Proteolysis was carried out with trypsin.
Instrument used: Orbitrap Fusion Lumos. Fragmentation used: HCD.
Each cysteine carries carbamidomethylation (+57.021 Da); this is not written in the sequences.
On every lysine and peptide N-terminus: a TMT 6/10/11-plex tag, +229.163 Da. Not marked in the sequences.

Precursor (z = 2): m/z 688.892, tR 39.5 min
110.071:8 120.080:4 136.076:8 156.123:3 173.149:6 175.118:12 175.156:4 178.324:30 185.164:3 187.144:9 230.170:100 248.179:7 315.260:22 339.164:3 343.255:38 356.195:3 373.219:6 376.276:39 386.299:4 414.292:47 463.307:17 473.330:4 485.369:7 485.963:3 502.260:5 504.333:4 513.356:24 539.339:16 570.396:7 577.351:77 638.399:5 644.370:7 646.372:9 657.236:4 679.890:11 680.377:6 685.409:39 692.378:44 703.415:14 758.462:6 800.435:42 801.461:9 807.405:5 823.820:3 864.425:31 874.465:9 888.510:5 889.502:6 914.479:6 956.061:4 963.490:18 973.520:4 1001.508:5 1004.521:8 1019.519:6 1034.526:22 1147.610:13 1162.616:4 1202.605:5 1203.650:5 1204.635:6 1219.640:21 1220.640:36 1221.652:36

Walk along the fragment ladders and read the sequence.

The precursor m/z of 688.892 at charge 2+ translates to a neutral mass of 1375.769 Da.

y series read C-terminus first; origin at water plus a proton (19.018):
y1 376.276: +357.258 = K(+229.16)
y2 463.307: +87.031 = S
y3 577.351: +114.044 = N
y4 692.378: +115.027 = possibly D
y5 807.405: +115.027 = D
y6 864.425: +57.020 = G
y7 963.490: +99.065 = V
y8 1034.526: +71.036 = A
Remaining mass between the last y ion and MH+: 342.25 = L/I with the terminal +229.16

b ladder, starting at 1.007 for a proton, read from the N-terminus:
b1 343.255: +342.248 = L/I with the terminal +229.16
b2 414.292: +71.037 = A
b3 513.356: +99.064 = V
b5 685.409: +172.053 = a mass that would fit D + G
b6 800.435: +115.026 = possibly D
b7 914.479: +114.044 = N
b8 1001.508: +87.029 = S
From the final b ion to the full peptide (MH+, water subtracted): 357.26 = K(+229.16)

Partial sequence: LAVGD<gap 115.026>NSK. Read L as L or I.

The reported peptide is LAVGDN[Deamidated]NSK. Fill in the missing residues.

Gap 115.026 -> N[Deamidated] (115.027)
Its calculated mass is 1375.771 Da, and the precursor gives 1375.769.

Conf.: confident, 99%
Annotation: 230.170 tag ion; 315.260 a1; 343.255 b1; 376.276 y1; 386.299 a2; 414.292 b2; 463.307 y2; 485.369 a3; 513.356 b3; 577.351 y3; 679.890 parent-H2O++; 680.377 parent-NH3++; 685.409 b5; 692.378 y4; 800.435 b6; 807.405 y5; 864.425 y6; 914.479 b7; 963.490 y7; 973.520 a8; 1001.508 b8; 1034.526 y8